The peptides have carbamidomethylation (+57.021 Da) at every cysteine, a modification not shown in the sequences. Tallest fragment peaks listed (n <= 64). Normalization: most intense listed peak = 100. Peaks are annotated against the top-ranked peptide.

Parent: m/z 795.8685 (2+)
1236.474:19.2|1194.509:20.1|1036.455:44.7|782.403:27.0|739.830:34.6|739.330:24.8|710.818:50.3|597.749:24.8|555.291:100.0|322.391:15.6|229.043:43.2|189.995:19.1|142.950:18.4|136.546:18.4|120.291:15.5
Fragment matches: y_5 = 555.291, y_12++ = 710.818, y_13++ = 739.330, y_13++ M+1 = 739.830, b_9 = 1036.455
Candidate: IGPECHDVQPPEGR
Confidence in the match: fairly confident
Modifications: only the fixed ones
Elemental formula: C66H103N21O23S
Explained intensity: 53%
Backbone bonds with an ion: 3 of 13
Protein match: Pleckstrin homology domain-containing family B member 1 (PLEKHB1, Q9UF11)
Location: 77-90
Neutral mass: 1589.722 Da
Order taken from the database: P3-Q9, P10-R14

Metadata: Material from Homo sapiens was analysed. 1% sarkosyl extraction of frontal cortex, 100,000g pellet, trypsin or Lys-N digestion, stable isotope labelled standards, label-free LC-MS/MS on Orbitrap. Sample details: material: frontal cortex; clinical group: Alzheimer's disease. The sample was digested using trypsin. Data were collected with HCD fragmentation on Orbitrap Eclipse.